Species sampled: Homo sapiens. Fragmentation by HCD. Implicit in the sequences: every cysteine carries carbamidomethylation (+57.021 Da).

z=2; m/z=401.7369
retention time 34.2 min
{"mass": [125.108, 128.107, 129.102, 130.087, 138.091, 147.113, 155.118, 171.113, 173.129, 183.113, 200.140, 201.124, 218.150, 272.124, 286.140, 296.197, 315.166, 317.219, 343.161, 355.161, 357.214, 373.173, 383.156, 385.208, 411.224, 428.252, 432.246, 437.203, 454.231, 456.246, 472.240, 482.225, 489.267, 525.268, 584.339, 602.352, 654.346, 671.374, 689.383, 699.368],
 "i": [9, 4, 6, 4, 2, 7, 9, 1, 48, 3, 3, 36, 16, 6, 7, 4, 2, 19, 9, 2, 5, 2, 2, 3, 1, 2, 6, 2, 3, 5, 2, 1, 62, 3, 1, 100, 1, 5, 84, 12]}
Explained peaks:
| m/z | ion |
|---|---|
| 147.113 | y1 +K |
| 218.150 | y2 +A |
| 317.219 | y3 +V |
| 432.246 | y4 +D |
| 489.267 | y5 +G |
| 602.352 | y6 +I |
| 689.383 | y7 +S |
| 201.124 | b2 +LS |
| 129.102 | y1-18 |
| 130.087 | y1-17 |
| 200.140 | y2-18 |
| 472.240 | y5-17 |
| 584.339 | y6-18 |
| 671.374 | y7-18 |
| 183.113 | b2-18 |
| 296.197 | b3-18 |
| 173.129 | a2 |
| 171.113 | int(IG) |
| 272.124 | int(GDV) |
| 286.140 | int(IGD) |
| 343.161 | int(GDVA) |
| 373.173 | int(SIGD) |
| 385.208 | int(IGDV) |
Best candidate: LSIGDVAK (confidence 70%) / ISIGDVAK (confidence 25%)
Measured neutral mass: 801.459 Da